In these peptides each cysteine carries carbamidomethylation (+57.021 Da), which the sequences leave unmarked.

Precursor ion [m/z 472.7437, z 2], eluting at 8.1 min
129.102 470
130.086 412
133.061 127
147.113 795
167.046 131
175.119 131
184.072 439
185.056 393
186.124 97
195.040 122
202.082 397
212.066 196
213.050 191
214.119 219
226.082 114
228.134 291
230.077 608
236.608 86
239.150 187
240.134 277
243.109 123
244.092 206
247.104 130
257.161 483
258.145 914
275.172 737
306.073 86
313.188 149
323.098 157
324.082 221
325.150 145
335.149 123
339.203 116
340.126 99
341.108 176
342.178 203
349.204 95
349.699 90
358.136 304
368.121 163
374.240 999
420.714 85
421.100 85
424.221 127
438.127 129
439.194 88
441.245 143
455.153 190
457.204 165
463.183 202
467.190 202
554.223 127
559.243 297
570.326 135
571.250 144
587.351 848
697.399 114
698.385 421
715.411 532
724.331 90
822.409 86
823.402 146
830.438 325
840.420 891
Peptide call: NDQNVVQK [99%]
Modified residues: none
Chemical formula: C38H65N13O15
Precursor error: +0.6 ppm
Matched intensity: 66%
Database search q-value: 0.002
From protein: Endonuclease domain-containing 1 protein (A0A8C6X9A7)
Location: 230-237
Neutral mass: 943.473 Da
Marked peaks:
129.102 470 y1-H2O
130.086 412 y1-NH3
133.061 127 unassigned
147.113 795 y1
167.046 131 unassigned
175.119 131 unassigned
184.072 439 unassigned
185.056 393 unassigned
186.124 97 internal-NV-CO
195.040 122 unassigned
202.082 397 a2
212.066 196 b2-H2O
213.050 191 b2-NH3
214.119 219 internal-NV
226.082 114 unassigned
228.134 291 internal-VQ
230.077 608 b2
236.608 86 unassigned
239.150 187 unassigned
240.134 277 unassigned
243.109 123 internal-QN
244.092 206 internal-DQ
247.104 130 unassigned
257.161 483 y2-H2O
258.145 914 y2-NH3
275.172 737 y2
306.073 86 unassigned
313.188 149 internal-NVV
323.098 157 unassigned
324.082 221 unassigned
325.150 145 unassigned
335.149 123 unassigned
339.203 116 unassigned
340.126 99 b3-H2O
341.108 176 b3-NH3
342.178 203 internal-QNV
349.204 95 unassigned
349.699 90 y6-NH3(2+)
358.136 304 b3
368.121 163 unassigned
374.240 999 y3
420.714 85 unassigned
421.100 85 unassigned
424.221 127 unassigned
438.127 129 unassigned
439.194 88 unassigned
441.245 143 internal-QNVV
455.153 190 b4-NH3
457.204 165 internal-DQNV
463.183 202 unassigned
467.190 202 unassigned
554.223 127 b5-NH3
559.243 297 unassigned
570.326 135 y5-NH3
571.250 144 b5
587.351 848 y5
697.399 114 unassigned
698.385 421 y6-NH3
715.411 532 y6
724.331 90 unassigned
822.409 86 unassigned
823.402 146 unassigned
830.438 325 y7
840.420 891 unassigned

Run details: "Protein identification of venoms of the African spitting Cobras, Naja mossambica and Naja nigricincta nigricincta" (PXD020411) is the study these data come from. Organisms in this study: Naja mossambica and Naja nigricincta nigricincta. Proteomic identification of the crude venoms of two southern African spitting cobras, Naja mossambica and Naja nigricincta nigricincta. Venoms were analysed after silver-stained or unstained SDS-PAGE with in-gel digestion, after acetonitrile precipitation with in-solution digestion, or without digestion; unstained gel samples were re-run with precursor exclusion lists to increase identifications. Sample conditions: material: venom; extract: unstained SDS-PAGE, in-gel trypsin digestion; method: DDA re-run with precursor exclusion list. The peptides come from proteins digested with trypsin.